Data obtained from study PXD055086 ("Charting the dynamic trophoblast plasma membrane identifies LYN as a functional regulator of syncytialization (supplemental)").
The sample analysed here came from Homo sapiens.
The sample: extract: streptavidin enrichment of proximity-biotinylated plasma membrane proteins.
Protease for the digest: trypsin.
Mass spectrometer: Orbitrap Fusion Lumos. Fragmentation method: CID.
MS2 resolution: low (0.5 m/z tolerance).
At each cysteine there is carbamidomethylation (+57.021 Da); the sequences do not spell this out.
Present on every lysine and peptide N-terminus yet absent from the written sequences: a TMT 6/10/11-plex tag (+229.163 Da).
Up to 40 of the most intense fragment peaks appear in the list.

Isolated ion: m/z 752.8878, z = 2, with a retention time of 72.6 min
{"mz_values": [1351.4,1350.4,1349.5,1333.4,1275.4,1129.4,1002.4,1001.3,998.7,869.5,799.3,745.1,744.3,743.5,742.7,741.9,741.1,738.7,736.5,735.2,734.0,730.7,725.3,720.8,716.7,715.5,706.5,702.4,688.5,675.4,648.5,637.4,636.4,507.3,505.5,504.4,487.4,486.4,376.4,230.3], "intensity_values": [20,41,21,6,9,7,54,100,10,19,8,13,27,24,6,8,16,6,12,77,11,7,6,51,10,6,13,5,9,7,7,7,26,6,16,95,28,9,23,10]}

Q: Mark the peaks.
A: y1 (376.4); y2 (504.4); y4 (706.5); y5 (869.5); y6 (998.7); b3 (507.3); b4 (636.4); b5 (799.3); b7 (1001.3); b8 (1129.4); y2-H2O (486.4); y2-NH3 (487.4); y4-H2O (688.5); y2 13C (505.5); b4 13C (637.4); b7 13C (1002.4)

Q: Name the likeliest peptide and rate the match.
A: GGYEYSDQK
Posterior probability: 0.99